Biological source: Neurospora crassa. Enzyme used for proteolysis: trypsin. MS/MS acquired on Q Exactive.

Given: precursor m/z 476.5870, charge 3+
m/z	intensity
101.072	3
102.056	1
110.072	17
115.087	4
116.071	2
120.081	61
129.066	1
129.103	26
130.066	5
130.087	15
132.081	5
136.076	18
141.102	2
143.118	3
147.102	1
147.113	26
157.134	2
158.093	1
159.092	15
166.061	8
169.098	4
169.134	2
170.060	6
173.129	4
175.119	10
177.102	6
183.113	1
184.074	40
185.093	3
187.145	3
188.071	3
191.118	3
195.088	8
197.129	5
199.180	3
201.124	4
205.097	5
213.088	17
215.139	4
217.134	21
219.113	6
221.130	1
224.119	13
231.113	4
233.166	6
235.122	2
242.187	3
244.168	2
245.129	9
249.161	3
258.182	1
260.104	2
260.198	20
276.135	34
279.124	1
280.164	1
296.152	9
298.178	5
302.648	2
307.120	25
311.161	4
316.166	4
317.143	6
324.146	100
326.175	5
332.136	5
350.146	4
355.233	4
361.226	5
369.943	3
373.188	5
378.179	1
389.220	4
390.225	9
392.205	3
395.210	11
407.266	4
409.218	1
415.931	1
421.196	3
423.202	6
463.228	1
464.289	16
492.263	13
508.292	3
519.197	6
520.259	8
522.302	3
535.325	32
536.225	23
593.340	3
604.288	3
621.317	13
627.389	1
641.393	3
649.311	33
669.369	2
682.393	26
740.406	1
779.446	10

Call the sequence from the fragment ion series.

Neutral mass 1426.739 Da (precursor m/z 476.5870, 3+).

Stepping through the y ions from the C-terminus, beginning from water plus a proton (19.018):
y1 147.113: +128.095 = K
y2 260.198: +113.085 = L/I
y3 407.266: +147.068 = F
y4 464.289: +57.023 = G
y5 535.325: +71.036 = A
y6 682.393: +147.068 = F
y7 779.446: +97.053 = P
From the final y ion to the whole peptide (MH+): 648.30 = an unresolved gap

b series (read from the N-terminus; start 1.007, a proton):
b2 324.146: +323.139 = maybe H + W; order not shown
b3 421.196: +97.050 = P
b4 536.225: +115.029 = D
b5 649.311: +113.086 = L/I

Sequence with mass gaps: [gap 323.139]PDLPFAGFLK. Each L may be isoleucine.

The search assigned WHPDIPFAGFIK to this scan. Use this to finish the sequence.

Gap 323.139 -> WH (323.138)
Whole peptide: calculated 1426.740 Da, measured 1426.739.

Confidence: confident, 99%
Fragment annotation:
ion	m/z
y1	147.113
y2	260.198
y3	407.266
y4	464.289
y5	535.325
y6	682.393
y7	779.446
y7++	390.225
b2	324.146
b3	421.196
b4	536.225
b5	649.311
y1-H2O	129.103
y1-NH3	130.087
y2-H2O	242.187
a2	296.152
a5	621.317
internal-AG-CO	101.072
internal-AG	129.066
internal-GF-CO	177.102
internal-PD-CO	185.093
internal-FA-CO	191.118
internal-GF	205.097
internal-PD	213.088
internal-PF-CO	217.134
internal-FA	219.113
internal-PF	245.129
internal-FAG	276.135
internal-PFA	316.166
internal-HPD	350.146
internal-PFAG	373.188
internal-AGFI	389.220
internal-FAGF	423.202
internal-HPDI	463.228
internal-PFAGF	520.259
H immonium	110.072
F immonium	120.081
W immonium	159.092